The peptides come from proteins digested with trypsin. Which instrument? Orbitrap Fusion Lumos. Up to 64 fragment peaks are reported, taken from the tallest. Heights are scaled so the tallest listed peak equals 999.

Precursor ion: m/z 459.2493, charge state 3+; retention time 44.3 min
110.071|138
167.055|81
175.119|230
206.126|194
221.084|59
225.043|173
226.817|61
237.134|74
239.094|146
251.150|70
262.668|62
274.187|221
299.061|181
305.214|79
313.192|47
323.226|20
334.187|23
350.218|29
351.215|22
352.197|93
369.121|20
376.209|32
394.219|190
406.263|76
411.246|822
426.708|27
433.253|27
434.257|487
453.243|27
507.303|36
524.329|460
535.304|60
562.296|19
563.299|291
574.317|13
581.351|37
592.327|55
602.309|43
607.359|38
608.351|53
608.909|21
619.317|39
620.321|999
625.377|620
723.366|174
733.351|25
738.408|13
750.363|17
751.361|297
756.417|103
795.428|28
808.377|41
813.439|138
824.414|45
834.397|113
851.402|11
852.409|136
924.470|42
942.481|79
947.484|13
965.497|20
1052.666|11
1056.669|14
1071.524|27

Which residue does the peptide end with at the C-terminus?
Arginine, symbol R.

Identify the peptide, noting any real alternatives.
(tmtpro)-EEGMTIHVR
Probability: 0.99

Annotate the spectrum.
y(1) +R = 175.119; y(2) +V = 274.187; y(3) +H = 411.246; y(3)^2 = 206.126; y(4) +I = 524.329; y(4)^2 = 262.668; y(5) +T = 625.377; y(5)^2 = 313.192; y(6) +M = 756.417; y(7) +G = 813.439; y(8) +E = 942.481; b(1) +(tmtpro)-E = 434.257; b(2) +E = 563.299; b(3) +G = 620.321; b(4) +M = 751.361; b(5) +T = 852.409; b(6) +I = 965.497; y(3)-17 = 394.219; y(4)-17 = 507.303; y(5)-17 = 608.351; y(6)-18 = 738.408; y(7)-18 = 795.428; y(8)-18 = 924.470; b(3)-18 = 602.309; b(4)-18 = 733.351; b(5)-18 = 834.397; b(6)-18 = 947.484; a(1) = 406.263; a(2) = 535.304; a(3) = 592.327; a(4) = 723.366; a(5) = 824.414; precursor-18^3 = 453.243; HV internal = 237.134; IH internal = 251.150; TIH-18 internal = 334.187; IHV internal = 350.218; TIH internal = 352.197; imm(H) = 110.071; intact tag = 305.214

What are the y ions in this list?
y1, y2, y3, y4, y5, y6, y7 and y8.